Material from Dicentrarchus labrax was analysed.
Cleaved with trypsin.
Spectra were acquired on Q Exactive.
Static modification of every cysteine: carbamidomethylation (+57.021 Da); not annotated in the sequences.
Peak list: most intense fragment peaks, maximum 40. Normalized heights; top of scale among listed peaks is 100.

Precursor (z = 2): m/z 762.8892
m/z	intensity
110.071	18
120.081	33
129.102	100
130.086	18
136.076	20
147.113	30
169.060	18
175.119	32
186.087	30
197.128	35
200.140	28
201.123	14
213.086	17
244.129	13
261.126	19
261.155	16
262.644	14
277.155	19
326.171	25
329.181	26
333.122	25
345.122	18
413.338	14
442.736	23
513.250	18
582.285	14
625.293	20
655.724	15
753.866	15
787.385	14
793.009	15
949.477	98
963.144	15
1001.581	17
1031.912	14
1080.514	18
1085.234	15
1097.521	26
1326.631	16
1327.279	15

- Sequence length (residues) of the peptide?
  The peptide has 13 residues.

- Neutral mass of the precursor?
  1523.764 Da [(m/z − 1.00728) × 2].

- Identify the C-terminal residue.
  That is lysine (K).

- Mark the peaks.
  147.113 → y1
261.155 → y2
582.285 → y5
1097.521 → y9
200.140 → b2
329.181 → b3
129.102 → y1-H2O
130.086 → y1-NH3
244.129 → y2-NH3
120.081 → imm(F)

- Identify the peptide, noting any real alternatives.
  AKEVELSWSSFNK, 0.99

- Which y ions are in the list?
  y1, y2, y5 and y9.

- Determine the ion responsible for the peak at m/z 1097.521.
  m/z 1097.521 corresponds to y9, i.e. the last 9 residues (ELSWSSFNK), charge 1+.